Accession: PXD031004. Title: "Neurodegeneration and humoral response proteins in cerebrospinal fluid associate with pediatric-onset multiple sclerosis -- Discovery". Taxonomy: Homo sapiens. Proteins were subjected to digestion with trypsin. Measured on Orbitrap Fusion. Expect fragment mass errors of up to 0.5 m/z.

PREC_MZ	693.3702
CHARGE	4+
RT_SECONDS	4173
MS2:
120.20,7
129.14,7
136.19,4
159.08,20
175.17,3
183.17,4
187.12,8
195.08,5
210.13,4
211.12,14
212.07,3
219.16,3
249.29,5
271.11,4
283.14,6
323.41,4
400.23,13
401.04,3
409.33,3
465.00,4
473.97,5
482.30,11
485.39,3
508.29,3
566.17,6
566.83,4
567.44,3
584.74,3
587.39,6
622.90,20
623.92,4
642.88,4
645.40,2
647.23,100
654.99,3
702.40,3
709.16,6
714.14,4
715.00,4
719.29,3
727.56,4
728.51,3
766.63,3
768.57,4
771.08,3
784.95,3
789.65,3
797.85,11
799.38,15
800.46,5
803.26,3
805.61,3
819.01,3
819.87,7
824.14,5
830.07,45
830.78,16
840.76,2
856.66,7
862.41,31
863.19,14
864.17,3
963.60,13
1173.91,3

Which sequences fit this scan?
* SVPPFLRTHGFDGLDLAWLYPGRR (secure)

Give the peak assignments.
120.20 immonium F | 136.19 immonium Y | 159.08 immonium W | 175.17 y1 | 187.12 b2 | 485.39 y4 | 766.63 y13++ | 797.85 y20+++ | 830.07 y21+++ | 862.41 y22+++

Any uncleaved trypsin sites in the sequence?
Missed after R7 and R23; count 2.

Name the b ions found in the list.
b2.

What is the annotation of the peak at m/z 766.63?
m/z 766.63 corresponds to y13++, i.e. the last 13 residues (DGLDLAWLYPGRR), charge 2+.